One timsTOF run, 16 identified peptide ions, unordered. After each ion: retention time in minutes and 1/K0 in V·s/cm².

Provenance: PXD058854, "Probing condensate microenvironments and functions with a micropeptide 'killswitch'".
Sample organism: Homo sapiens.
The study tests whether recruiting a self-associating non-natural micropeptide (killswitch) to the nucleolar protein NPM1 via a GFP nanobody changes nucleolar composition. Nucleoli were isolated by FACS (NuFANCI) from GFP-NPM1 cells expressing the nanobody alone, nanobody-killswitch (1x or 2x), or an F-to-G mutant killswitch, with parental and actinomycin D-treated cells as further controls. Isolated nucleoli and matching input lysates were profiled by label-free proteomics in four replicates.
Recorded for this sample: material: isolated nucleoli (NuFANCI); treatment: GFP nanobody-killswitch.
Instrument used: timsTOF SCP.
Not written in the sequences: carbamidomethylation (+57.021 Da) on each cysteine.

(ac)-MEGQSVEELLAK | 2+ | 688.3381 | 47.8 min | 1.014
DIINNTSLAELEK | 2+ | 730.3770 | 40.0 min | 0.974
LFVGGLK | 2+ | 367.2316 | 27.4 min | 0.703
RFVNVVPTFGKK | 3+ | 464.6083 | 29.6 min | 0.766
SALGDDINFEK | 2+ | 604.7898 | 31.1 min | 0.891
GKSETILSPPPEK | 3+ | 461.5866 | 20.6 min | 0.703
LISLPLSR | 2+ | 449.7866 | 38.8 min | 0.795
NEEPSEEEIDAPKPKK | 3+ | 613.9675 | 15.0 min | 0.804
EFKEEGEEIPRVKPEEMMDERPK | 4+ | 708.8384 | 29.6 min | 0.923
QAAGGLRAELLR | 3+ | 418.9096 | 27.3 min | 0.786
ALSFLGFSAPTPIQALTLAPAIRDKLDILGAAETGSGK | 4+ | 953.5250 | 62.9 min | 1.130
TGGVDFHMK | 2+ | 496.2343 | 20.3 min | 0.824
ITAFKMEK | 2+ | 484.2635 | 20.0 min | 0.837
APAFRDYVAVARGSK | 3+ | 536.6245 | 26.7 min | 0.821
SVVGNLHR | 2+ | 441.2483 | 14.5 min | 0.789
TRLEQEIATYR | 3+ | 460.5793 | 25.4 min | 0.754